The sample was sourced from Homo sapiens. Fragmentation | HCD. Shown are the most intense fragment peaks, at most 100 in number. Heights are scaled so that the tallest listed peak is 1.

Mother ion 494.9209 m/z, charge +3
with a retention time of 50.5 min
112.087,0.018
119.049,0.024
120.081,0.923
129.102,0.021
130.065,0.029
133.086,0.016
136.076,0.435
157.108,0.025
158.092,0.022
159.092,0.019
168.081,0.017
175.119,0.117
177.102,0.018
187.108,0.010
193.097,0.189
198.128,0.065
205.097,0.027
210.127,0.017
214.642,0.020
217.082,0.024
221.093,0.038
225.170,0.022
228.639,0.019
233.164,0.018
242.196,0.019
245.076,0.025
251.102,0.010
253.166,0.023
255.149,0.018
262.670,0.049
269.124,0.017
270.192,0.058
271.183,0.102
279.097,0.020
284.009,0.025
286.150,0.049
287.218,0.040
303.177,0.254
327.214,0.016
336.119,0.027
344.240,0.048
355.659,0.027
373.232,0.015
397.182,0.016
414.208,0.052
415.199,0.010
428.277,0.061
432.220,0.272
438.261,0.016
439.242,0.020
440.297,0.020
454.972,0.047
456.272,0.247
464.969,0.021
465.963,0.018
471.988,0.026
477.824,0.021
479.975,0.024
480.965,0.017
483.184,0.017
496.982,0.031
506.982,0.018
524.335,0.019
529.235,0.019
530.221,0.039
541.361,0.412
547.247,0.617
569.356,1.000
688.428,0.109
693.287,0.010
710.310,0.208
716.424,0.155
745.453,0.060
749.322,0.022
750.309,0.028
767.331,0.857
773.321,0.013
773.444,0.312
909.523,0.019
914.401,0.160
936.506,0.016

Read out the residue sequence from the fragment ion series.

The neutral mass of the precursor (m/z 494.9209, 3+) is 1481.741 Da.

y ladder from the C-terminus, baseline water + proton = 19.018:
y1 175.119: +156.101 = R
y2 303.177: +128.058 = Q
y3 432.220: +129.043 = E
y4 547.247: +115.027 = D
y5 710.310: +163.063 = Y
y6 767.331: +57.021 = G
y7 914.401: +147.070 = F
From the final y ion to the full peptide (MH+): 568.35 = residues not identified by this step

b-ion ladder, read starting at the N-terminus, from a single proton (1.007):
b2 270.192: +269.185 = a gap that may be L/I + R (this step gives no order)
b3 456.272: +186.080 = W
b4 569.356: +113.084 = L/I
b5 716.424: +147.068 = F
b6 773.444: +57.020 = G
b7 936.506: +163.062 = Y

Result: <gap 269.185>WLFGYDEQR, incomplete where a mass is shown. I and L are not distinguished.

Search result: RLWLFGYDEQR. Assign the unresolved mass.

- RL: calculated 269.185, observed 269.185
Peptide mass: 1481.742 Da (calculated).

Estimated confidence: very high, 99%
Interpreted peaks: Imm-R-NH3 (112.087); Imm-F (120.081); Imm-Y (136.076); y1-H2O+ (157.108); y1-NH3+ (158.092); Imm-W (159.092); y1+ (175.119); int(FG-CO) (177.102); int(GY-CO) (193.097); int(FG) (205.097); int(DE-CO) (217.082); int(GY) (221.093); b3++ (228.639); a2+ (242.196); int(DE) (245.076); int(YD-CO) (251.102); b2-NH3+ (253.166); b2+ (270.192); int(YD) (279.097); y2-NH3+ (286.150); y2+ (303.177); int(GYD) (336.119); y5++ (355.659); y3-H2O+ (414.208); a3+ (428.277); y3+ (432.220); b3-H2O+ (438.261); b3-NH3+ (439.242); b3+ (456.272); int(FGYD) (483.184); y4-H2O+ (529.235); y4-NH3+ (530.221); a4+ (541.361); y4+ (547.247); b4+ (569.356); a5+ (688.428); y5-NH3+ (693.287); y5+ (710.310); b5+ (716.424); a6+ (745.453); y6-H2O+ (749.322); y6-NH3+ (750.309); y6+ (767.331); b6+ (773.444); y7+ (914.401); b7+ (936.506)